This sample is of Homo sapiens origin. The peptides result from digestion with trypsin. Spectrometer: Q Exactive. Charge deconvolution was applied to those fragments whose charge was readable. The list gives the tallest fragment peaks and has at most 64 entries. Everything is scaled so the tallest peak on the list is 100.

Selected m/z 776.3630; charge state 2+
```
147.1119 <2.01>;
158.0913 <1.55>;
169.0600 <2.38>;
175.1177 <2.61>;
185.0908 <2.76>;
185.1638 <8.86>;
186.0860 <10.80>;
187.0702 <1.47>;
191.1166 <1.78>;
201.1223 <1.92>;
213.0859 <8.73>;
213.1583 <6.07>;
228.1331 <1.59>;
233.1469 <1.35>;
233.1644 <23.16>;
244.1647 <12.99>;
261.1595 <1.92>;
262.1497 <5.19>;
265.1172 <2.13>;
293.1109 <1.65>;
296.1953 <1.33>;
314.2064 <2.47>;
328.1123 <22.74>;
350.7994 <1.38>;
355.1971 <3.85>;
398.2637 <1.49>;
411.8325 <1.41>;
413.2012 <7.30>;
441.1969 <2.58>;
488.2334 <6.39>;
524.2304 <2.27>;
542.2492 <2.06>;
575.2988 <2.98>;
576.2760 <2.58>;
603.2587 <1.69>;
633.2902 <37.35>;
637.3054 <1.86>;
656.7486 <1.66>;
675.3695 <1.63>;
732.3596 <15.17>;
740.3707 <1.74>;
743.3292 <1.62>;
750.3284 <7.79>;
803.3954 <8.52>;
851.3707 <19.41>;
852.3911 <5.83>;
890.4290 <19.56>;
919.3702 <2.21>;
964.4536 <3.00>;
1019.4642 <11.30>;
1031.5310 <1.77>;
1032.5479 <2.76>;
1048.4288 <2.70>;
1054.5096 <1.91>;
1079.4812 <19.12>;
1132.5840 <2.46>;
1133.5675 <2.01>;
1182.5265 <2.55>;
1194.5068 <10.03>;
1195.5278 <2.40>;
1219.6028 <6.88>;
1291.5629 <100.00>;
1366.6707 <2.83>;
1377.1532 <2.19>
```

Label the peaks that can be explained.
147.11 y1+ +K
244.16 y2+ +P
488.23 y4+ +DE
603.26 y5+ +D
750.33 y6+ +F
851.37 y7+ +T
964.45 y8+ +I
1079.48 y9+ +D
1194.51 y10+ +D
1291.56 y11+ +P
261.16 b2+ +FI
355.20 y3-H2O+
233.16 a2+
185.09 internal PD-CO
213.09 internal PD
328.11 internal PDD
441.20 internal IPDD

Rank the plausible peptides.
FIPDDITFDDEPK
Match confidence: secure, 99%